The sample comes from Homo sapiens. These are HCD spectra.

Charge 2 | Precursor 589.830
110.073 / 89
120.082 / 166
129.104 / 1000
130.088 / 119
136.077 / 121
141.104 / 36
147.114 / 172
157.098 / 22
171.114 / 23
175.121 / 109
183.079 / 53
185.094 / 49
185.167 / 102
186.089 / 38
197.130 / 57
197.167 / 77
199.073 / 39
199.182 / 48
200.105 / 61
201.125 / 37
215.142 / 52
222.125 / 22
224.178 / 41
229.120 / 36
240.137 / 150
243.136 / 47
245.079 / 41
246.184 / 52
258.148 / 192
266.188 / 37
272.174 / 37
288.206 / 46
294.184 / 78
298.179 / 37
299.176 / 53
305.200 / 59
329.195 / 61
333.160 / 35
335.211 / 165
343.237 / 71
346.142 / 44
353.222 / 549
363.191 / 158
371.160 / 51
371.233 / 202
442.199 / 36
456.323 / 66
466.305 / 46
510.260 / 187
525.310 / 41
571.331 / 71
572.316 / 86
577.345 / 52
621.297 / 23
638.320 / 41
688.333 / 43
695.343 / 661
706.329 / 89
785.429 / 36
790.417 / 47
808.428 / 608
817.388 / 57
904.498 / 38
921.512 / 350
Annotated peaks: 147.114 (y_1+ +K), 363.191 (y_3+ +SE), 510.260 (y_4+ +F), 638.320 (y_5+ +Q), 695.343 (y_6+ +G), 808.428 (y_7+ +L), 921.512 (y_8+ +L), 525.310 (y_9++ +K), 258.148 (b_2+ +Q(deam)K), 371.233 (b_3+ +L), 129.104 (y_1-H2O+), 130.088 (y_1-NH3+), 621.297 (y_5-NH3+), 790.417 (y_7-H2O+), 240.137 (b_2-H2O+), 353.222 (b_3-H2O+), 466.305 (b_4-H2O+), 343.237 (a_3+), 171.114 (internal LG), 186.089 (internal GQ), 299.176 (internal LGQ), 333.160 (internal GQF), 120.082 (immonium F)
Likeliest peptide: Q(deam)KLLGQFSEK [99%]
Modifications: deamidation on Q1 | Intensity explained: 67% | Backbone bonds with an ion: 8 of 9 | Species: Homo sapiens